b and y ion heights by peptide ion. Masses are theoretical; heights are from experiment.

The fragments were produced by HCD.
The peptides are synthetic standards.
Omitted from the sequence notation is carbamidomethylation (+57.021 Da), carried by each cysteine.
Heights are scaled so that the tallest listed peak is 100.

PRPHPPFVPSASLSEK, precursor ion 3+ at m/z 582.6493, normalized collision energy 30
* 147.113; 8% <y1>
* 244.640; 6% <b4^2>
* 254.161; 9% <b2>
* 293.166; 16% <b5^2>
* 341.693; 13% <b6^2>
* 363.187; 7% <y3>
* 409.716; 51% <y8^2>
* 415.227; 59% <b7^2>
* 464.761; 59% <b8^2>
* 488.273; 97% <b4>
* 563.304; 5% <y5>
* 581.311; 2% <y11^2>
* 585.326; 3% <b5>
* 592.322; 2% <b11^2>
* 629.838; 57% <y12^2>
* 634.341; 7% <y6>
* 635.838; 2% <b12^2>
* 721.373; 15% <y7>
* 735.896; 4% <b14^2>
* 800.418; 5% <b15^2>
* 818.425; 100% <y8>
* 829.447; 7% <b7>
* 917.494; 8% <y9>
* 928.515; 22% <b8>
* 1064.562; 5% <y10>
* 1161.615; 10% <y11>

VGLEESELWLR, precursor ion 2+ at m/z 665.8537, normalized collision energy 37
* 157.097; 23% <b2>
* 175.119; 46% <y1>
* 270.181; 15% <b3>
* 288.203; 24% <y2>
* 399.224; 4% <b4>
* 474.282; 32% <y3>
* 587.366; 44% <y4>
* 716.409; 24% <y5>
* 803.441; 92% <y6>
* 932.484; 100% <y7>
* 1043.504; 24% <b9>
* 1061.526; 94% <y8>
* 1174.610; 13% <y9>
* 1231.632; 49% <y10>

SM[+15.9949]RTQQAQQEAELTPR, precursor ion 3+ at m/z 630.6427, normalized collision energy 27
* 175.119; 3% <y1>
* 235.075; 3% <b2>
* 272.172; 30% <y2>
* 308.177; 1% <y5^2>
* 310.645; 3% <b5^2>
* 343.695; 1% <y6^2>
* 373.219; 32% <y3>
* 374.674; 24% <b6^2>
* 391.176; 5% <b3>
* 410.193; 35% <b7^2>
* 472.246; 8% <y8^2>
* 474.222; 37% <b8^2>
* 486.303; 40% <y4>
* 492.223; 5% <b4>
* 536.275; 4% <y9^2>
* 538.251; 33% <b9^2>
* 571.794; 1% <y10^2>
* 602.772; 34% <b10^2>
* 615.346; 61% <y5>
* 620.282; 26% <b5>
* 638.291; 11% <b11^2>
* 686.383; 100% <y6>
* 702.812; 10% <b12^2>
* 748.341; 37% <b6>
* 759.354; 2% <b13^2>
* 809.878; 3% <b14^2>
* 815.426; 81% <y7>
* 819.378; 47% <b7>
* 828.427; 7% <y14^2>
* 943.484; 77% <y8>
* 947.436; 41% <b8>
* 1071.543; 20% <y9>
* 1075.495; 7% <b9>
* 1142.580; 7% <y10>
* 1204.537; 2% <b10>
* 1270.639; 1% <y11>
* 1275.575; 2% <b11>
* 1404.617; 1% <b12>

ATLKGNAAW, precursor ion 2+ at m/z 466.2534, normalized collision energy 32
* 173.092; 9% <b2>
* 205.097; 100% <y1>
* 276.134; 15% <y2>
* 293.171; 1% <b6^2>
* 328.690; 2% <b7^2>
* 471.293; 2% <b5>
* 585.336; 23% <b6>
* 646.331; 6% <y6>
* 656.373; 55% <b7>
* 727.410; 26% <b8>
* 759.415; 10% <y7>
* 860.462; 1% <y8>

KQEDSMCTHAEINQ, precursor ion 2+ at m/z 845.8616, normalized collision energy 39
* 147.076; 100% <y1>
* 257.161; 22% <b2>
* 261.119; 34% <y2>
* 501.230; 19% <b4>
* 559.224; 15% <b9^2>
* 659.264; 27% <b11^2>
* 719.303; 15% <b6>
* 980.381; 29% <b8>

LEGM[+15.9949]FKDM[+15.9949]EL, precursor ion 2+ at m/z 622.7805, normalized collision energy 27
* 132.102; 8% <y1>
* 243.134; 75% <b2>
* 261.145; 4% <y2>
* 300.155; 13% <b3>
* 408.180; 3% <y3>
* 419.194; 1% <b7^2>
* 447.191; 9% <b4>
* 492.712; 8% <b8^2>
* 501.717; 9% <y8^2>
* 523.207; 3% <y4>
* 557.233; 30% <b9^2>
* 566.238; 11% <y9^2>
* 594.259; 4% <b5>
* 651.302; 12% <y5>
* 722.354; 3% <b6>
* 798.370; 28% <y6>
* 837.381; 4% <b7>
* 945.406; 7% <y7>
* 984.417; 20% <b8>
* 1002.427; 100% <y8>
* 1113.459; 15% <b9>
* 1131.470; 20% <y9>